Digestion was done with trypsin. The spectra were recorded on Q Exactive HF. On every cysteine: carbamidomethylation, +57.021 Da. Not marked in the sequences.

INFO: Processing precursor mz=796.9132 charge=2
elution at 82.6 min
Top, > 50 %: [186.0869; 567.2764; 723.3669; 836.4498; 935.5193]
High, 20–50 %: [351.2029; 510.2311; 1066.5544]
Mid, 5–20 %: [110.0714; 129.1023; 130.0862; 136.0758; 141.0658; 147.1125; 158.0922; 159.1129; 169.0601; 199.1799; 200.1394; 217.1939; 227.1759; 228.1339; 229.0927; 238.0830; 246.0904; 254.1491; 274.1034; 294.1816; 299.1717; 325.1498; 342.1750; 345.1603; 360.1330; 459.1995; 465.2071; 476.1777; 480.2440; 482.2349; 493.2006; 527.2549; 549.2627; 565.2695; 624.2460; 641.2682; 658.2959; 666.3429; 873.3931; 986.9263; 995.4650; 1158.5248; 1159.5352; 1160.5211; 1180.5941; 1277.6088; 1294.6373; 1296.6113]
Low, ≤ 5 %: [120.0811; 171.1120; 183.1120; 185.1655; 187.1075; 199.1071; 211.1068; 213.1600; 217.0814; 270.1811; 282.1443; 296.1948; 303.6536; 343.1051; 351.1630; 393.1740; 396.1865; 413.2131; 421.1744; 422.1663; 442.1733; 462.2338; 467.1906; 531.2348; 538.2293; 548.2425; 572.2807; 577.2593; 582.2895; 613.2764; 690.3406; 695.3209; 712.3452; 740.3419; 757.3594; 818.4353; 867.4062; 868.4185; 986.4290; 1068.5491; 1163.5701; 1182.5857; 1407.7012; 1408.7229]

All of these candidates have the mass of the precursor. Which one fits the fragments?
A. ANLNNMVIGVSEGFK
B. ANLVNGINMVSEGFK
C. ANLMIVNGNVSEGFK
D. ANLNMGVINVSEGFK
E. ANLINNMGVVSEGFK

The answer is A. Matching b and y ions: 18 for A, 9 for B, 9 for C, 11 for D and 9 for E.

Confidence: probable, 90%
Peak annotations:
  147.1125 y1
  294.1816 y2
  351.2029 y3
  480.2440 y4
  567.2764 y5
  666.3429 y6
  723.3669 y7
  836.4498 y8
  935.5193 y9
  1066.5544 y10
  1180.5941 y11
  1294.6373 y12
  186.0869 b2
  299.1717 b3
  413.2131 b4
  527.2549 b5
  658.2959 b6
  757.3594 b7
  129.1023 y1-H2O
  130.0862 y1-NH3
  462.2338 y4-H2O
  549.2627 y5-H2O
  818.4353 y8-H2O
  1163.5701 y11-NH3
  582.2895 y11-NH3++
  1277.6088 y12-NH3
  169.0601 b2-NH3
  282.1443 b3-NH3
  396.1865 b4-NH3
  510.2311 b5-NH3
  641.2682 b6-NH3
  740.3419 b7-NH3
  158.0922 a2
  159.1129 int(VS-CO)
  171.1120 int(IG)
  185.1655 int(VI-CO)
  187.1075 int(VS)
  200.1394 int(NL-CO)
  213.1600 int(VI)
  217.0814 int(SE)
  228.1339 int(NL)
  229.0927 int(NN)
  246.0904 int(NM)
  270.1811 int(VIG)
  274.1034 int(SEG)
  342.1750 int(NLN)
  345.1603 int(NMV)
  360.1330 int(NNM)
  459.1995 int(NNMV)
  120.0811 imm. F